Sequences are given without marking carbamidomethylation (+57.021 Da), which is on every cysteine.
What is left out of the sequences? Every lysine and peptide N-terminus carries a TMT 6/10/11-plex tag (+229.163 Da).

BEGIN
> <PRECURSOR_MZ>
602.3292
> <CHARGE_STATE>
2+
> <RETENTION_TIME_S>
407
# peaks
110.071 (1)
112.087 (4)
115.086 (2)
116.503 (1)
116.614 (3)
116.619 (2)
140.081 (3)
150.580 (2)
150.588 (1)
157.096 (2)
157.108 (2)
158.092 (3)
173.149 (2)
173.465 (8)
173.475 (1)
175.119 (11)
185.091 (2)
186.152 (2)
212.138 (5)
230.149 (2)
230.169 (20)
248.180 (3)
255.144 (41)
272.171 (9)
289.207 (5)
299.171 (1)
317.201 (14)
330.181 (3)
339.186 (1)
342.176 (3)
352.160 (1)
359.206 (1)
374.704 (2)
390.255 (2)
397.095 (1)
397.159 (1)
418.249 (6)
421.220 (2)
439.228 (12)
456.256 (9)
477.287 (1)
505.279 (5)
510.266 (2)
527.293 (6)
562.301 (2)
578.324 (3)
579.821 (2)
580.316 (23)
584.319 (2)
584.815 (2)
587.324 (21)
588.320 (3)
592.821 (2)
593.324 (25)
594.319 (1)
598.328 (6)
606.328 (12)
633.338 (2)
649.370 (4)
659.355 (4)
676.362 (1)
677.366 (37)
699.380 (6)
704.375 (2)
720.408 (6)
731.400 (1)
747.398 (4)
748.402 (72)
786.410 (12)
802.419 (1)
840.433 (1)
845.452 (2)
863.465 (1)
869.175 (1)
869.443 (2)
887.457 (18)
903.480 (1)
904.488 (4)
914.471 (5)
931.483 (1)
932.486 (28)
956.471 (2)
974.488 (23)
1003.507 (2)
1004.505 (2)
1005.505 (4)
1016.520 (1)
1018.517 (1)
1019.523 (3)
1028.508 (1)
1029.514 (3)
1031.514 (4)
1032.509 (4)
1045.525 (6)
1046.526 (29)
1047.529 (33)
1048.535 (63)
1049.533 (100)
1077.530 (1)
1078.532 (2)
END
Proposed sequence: STSTAAPSPR, firm
Formula: C47[13C]4H87N14[15N]O18 | Monoisotopic mass: 1202.6458 Da | Matched intensity: 52% | Bonds covered: 9 of 9 | Protein: non-specific serine/threonine protein kinase (CTHT_0041130, G0SA62) | Position in protein: 58-67 | Organism: Chaetomium thermophilum | Measured neutral mass: 1202.644 Da
Fragment annotation: 748.402 b6; 255.144 y2-NH3; 677.366 b5; 932.486 b8; 593.324 parent-H2O(2+); 580.316 y6-H2O; 230.169 tag ion; 887.457 y9; 317.201 b1; 606.328 b4; 786.410 y8; 439.228 y4-NH3; 175.119 y1; 456.256 y4; 272.171 y2; 699.380 y7; 418.249 b2; 598.328 y6; 527.293 y5; 720.408 a6; 505.279 b3; 289.207 a1; 914.471 b8-H2O; 112.087 R-NH3 immonium; 904.488 a8; 659.355 b5-H2O; 649.370 a5; 588.320 b4-H2O; 158.092 y1-NH3; 342.176 y3-NH3; 185.091 int PS; 157.096 int PS-CO; 845.452 b7; 390.255 a2; 157.108 y1-H2O; 510.266 y5-NH3; 869.443 y9-H2O; 477.287 a3; 359.206 y3

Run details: The sample is from Thermochaetoides thermophila. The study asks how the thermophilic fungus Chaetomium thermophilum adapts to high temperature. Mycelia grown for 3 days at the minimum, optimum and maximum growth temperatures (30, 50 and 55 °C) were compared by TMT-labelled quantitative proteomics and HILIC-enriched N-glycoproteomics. Sample conditions: strain: CGMCC 3.17990; material: mycelium; medium: CCM medium; time: 3 days growth; temperature: 30, 50 and 55 °C mixed in one TMT set; fraction: 4. Proteins were proteolysed with trypsin. For these measurements the instrument was Q Exactive Plus and fragmentation was done by HCD.